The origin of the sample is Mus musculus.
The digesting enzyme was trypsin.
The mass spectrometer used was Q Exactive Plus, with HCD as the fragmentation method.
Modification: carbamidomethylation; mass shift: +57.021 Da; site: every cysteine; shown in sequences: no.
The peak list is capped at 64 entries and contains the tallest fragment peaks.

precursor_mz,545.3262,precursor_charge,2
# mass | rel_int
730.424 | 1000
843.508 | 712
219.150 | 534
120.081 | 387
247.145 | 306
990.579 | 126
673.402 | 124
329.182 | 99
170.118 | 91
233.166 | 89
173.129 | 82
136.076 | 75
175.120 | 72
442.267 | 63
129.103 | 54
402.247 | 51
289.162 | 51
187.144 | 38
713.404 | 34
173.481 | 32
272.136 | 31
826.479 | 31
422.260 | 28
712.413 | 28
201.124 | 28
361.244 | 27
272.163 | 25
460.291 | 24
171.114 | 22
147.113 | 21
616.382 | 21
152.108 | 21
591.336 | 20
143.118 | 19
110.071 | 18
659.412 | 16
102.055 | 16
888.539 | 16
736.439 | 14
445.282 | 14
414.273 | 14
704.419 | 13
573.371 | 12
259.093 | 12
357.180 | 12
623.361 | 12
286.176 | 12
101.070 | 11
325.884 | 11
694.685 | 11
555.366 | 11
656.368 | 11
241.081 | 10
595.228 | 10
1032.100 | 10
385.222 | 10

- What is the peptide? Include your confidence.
  * VFIGGK(hib)INR (probable)

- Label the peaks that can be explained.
  730.424 y6, 843.508 y7, 219.150 a2, 120.081 imm F, 247.145 b2, 990.579 y8, 673.402 y5, 329.182 internal-GGK(hib), 175.120 y1, 442.267 internal-K(hib)IN, 402.247 y3, 289.162 y2, 713.404 y6-NH3, 272.136 y2-NH3, 826.479 y7-NH3, 422.260 y7²⁺, 272.163 internal-GK(hib), 171.114 internal-IG, 616.382 y4, 143.118 internal-IG-CO, 656.368 y5-NH3, 385.222 y3-NH3